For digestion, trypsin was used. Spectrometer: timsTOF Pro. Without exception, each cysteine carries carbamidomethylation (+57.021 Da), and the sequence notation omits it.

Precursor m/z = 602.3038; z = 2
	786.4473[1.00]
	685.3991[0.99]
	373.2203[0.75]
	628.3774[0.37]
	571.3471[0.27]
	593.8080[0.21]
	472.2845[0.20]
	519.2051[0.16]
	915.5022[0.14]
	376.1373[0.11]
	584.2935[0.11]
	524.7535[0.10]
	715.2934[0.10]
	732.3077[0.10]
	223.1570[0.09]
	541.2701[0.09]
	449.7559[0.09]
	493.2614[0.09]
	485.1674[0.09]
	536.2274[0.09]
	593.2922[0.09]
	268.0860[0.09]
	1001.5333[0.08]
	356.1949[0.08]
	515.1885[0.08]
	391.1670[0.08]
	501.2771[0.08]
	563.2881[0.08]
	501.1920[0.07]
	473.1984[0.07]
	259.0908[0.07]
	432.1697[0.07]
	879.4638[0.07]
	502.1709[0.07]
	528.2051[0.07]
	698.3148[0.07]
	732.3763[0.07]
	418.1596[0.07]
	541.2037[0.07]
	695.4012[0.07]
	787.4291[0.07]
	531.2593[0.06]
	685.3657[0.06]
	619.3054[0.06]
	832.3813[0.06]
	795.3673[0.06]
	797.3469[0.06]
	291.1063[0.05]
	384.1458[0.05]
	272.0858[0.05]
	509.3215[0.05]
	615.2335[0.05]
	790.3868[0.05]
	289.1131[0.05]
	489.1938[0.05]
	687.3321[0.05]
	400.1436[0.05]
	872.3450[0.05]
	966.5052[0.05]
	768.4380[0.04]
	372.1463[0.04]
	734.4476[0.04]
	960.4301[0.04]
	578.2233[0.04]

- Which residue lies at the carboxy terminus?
  Residue: arginine (R).

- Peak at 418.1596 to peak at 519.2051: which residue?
  gap=101.0455; residue=threonine (T); residue mass=101.0477

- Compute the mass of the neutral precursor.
  Result 1202.593 Da; calc: (m/z − 1.00728) × 2.

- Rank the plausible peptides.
  SDSQTGGVVPTR
Confidence in the match: 0.99
Also possible: n/a

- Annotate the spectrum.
  272.0858,b3-H2O
356.1949,y3-NH3
373.2203,y3
400.1436,b4-H2O
418.1596,b4
432.1697,DSQT internal
472.2845,y4
501.1920,b5-H2O
501.2771,y10++
502.1709,b5-NH3
519.2051,b5
571.3471,y5
593.2922,parent-H2O++
615.2335,b7-H2O
628.3774,y6
685.3991,y7
715.2934,b8-NH3
732.3077,b8
768.4380,y8-H2O
786.4473,y8
1001.5333,y10

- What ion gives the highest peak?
  m/z 786.4473 represents y8, namely the last 8 residues (TGGVVPTR), charge 1+.

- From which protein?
  Starch-binding associating with outer membrane (SAMN05444388_10230, A0A1M5IBU1), residues 457 to 468.